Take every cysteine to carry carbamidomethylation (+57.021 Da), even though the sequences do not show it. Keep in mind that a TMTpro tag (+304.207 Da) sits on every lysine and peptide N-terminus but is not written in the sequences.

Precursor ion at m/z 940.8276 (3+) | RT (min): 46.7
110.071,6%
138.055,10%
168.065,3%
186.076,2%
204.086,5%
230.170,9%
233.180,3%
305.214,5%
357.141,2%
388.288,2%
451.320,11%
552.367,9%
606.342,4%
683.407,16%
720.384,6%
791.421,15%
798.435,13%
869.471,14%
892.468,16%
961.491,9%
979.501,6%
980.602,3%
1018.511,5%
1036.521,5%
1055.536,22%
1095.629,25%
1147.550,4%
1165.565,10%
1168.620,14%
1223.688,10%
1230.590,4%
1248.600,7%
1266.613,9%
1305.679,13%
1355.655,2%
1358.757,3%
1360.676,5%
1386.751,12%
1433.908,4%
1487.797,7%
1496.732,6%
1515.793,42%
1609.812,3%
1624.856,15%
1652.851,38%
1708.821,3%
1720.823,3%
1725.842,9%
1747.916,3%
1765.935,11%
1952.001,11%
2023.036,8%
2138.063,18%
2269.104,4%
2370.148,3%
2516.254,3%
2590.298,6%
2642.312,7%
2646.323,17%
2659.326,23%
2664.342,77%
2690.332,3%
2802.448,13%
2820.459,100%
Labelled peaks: 451.320 y1 +K, 552.367 y2 +T, 683.407 y3 +M, 798.435 y4 +D, 869.471 y5 +A, 1055.536 y7 +DA, 1168.620 y8 +L, 1305.679 y9 +H, 1725.842 y12 +QYE, 980.602 b3 +NKE, 1095.629 b4 +D, 1223.688 b5 +Q, 1386.751 b6 +Y, 1515.793 b7 +E, 1652.851 b8 +H, 1765.935 b9 +L, 1952.001 b11 +DA, 2023.036 b12 +A, 2138.063 b13 +D, 2269.104 b14 +M, 2370.148 b15 +T, 1708.821 y12-17, 1747.916 b9-18, 1358.757 a6, 1487.797 a7, 1624.856 a8, 2820.459 parent, 110.071 immonium H, 305.214 tag ion
Peptide: NKEDQYEHLDAADMTK
How sure: very high
Mods: only the fixed ones
Elemental formula: C103[13C]21H197N25[15N]6O40S
Protein: Heat shock 70 kDa protein 4 (Hspa4, O88600)
Residues the ladder does not order: N1-E3, D10-A11

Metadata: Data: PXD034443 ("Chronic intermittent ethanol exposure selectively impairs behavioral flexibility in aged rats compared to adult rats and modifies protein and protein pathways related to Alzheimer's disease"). The sample derives from Rattus norvegicus. Sample details: material: hippocampus; time: young adult (8 weeks old at start); tmt mix: ethanol gavage and water gavage rats; fraction: 19. Digest: trypsin. The instrument in this experiment was Q Exactive HF.